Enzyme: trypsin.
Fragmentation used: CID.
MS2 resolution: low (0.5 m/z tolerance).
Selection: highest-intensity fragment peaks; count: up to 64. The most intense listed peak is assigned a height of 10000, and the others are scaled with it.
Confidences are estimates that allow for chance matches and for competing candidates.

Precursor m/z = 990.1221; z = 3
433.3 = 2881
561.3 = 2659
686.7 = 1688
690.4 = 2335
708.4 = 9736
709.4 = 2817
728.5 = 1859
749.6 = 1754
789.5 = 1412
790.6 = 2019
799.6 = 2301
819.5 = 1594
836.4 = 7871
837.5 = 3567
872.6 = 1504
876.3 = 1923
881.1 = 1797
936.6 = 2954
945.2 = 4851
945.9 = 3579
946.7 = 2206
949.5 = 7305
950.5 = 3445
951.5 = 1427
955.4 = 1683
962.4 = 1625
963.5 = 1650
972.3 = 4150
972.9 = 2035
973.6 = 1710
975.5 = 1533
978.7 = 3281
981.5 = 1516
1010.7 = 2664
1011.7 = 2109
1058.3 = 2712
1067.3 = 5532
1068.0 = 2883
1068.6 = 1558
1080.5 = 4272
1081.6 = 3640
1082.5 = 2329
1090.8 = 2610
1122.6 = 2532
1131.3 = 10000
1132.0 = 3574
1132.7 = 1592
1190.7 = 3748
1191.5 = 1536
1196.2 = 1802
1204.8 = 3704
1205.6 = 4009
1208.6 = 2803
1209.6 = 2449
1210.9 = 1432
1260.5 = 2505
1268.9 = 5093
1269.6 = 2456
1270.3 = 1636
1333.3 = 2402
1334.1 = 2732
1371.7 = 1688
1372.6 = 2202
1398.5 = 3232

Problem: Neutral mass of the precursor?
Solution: 2967.344 Da, where the mass equals 3 times (m/z − 1.00728).

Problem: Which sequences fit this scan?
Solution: VPQDHVIGEEGMGFTYQMLQFQEER - high

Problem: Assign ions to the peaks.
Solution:
  433.3 y3
  561.3 y4
  690.4 y5-H2O
  708.4 y5
  709.4 y5 iso1
  789.5 b7
  790.6 b15-H2O^2+
  799.6 b15^2+
  836.4 y6
  837.5 y6 iso1
  881.1 b16^2+
  945.2 b17^2+
  949.5 y7
  950.5 y7 iso1
  975.5 b9
  1010.7 b18^2+
  1067.3 b19^2+
  1080.5 y8
  1081.6 y8 iso1
  1090.8 y18^2+
  1131.3 b20^2+
  1204.8 b21^2+
  1208.6 y9
  1209.6 y9 iso1
  1268.9 b22^2+
  1333.3 b23^2+
  1371.7 y10

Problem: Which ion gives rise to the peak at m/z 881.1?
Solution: The peak at m/z 881.1 is b16^2+: the first 16 residues (VPQDHVIGEEGMGFTY), charge 2+.

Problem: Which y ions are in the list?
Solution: y3, y4, y5, y6, y7, y8, y9, y10 and y18.

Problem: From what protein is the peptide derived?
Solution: Acyl-CoA dehydrogenase 6 (A0A8W8N0W7), residues 261 to 285 (not unique: other genes encoding it, 1).